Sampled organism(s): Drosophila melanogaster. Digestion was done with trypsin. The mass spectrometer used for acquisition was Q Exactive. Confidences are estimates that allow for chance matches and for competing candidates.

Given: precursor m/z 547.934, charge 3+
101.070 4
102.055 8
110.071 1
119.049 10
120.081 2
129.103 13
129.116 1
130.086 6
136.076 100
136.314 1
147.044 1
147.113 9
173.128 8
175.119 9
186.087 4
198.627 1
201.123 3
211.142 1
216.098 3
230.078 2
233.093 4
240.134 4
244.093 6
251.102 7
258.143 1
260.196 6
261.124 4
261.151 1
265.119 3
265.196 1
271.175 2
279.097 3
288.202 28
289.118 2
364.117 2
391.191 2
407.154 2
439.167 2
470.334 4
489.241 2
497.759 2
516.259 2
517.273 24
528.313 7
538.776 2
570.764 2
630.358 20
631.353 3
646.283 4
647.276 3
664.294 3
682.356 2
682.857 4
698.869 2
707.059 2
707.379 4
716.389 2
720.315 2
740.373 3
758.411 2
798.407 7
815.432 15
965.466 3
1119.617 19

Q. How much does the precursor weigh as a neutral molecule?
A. Computed: 1640.780 Da. Method: (m/z − 1.00728) × 3.

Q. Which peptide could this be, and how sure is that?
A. EKNEYYGQLNDLR, confident, 99%

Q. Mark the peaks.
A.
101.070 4 immonium Q
102.055 8 a1
110.071 1 none
119.049 10 none
120.081 2 none
129.103 13 none
129.116 1 none
130.086 6 none
136.076 100 immonium Y
136.314 1 none
147.044 1 none
147.113 9 none
173.128 8 none
175.119 9 y1
186.087 4 internal GQ
198.627 1 none
201.123 3 none
211.142 1 none
216.098 3 internal NE-CO
230.078 2 internal ND
233.093 4 none
240.134 4 b2-H2O
244.093 6 internal NE
251.102 7 none
258.143 1 b2
260.196 6 none
261.124 4 none
261.151 1 none
265.119 3 none
265.196 1 none
271.175 2 y2-NH3
279.097 3 none
288.202 28 y2
289.118 2 none
364.117 2 none
391.191 2 none
407.154 2 internal NEY
439.167 2 none
470.334 4 none
489.241 2 none
497.759 2 none
516.259 2 none
517.273 24 y4
528.313 7 none
538.776 2 none
570.764 2 none
630.358 20 y5
631.353 3 none
646.283 4 b5-H2O
647.276 3 b5-NH3
664.294 3 b5
682.356 2 none
682.857 4 none
698.869 2 none
707.059 2 none
707.379 4 none
716.389 2 none
720.315 2 none
740.373 3 none
758.411 2 y6
798.407 7 y7-NH3
815.432 15 y7
965.466 3 none
1119.617 19 none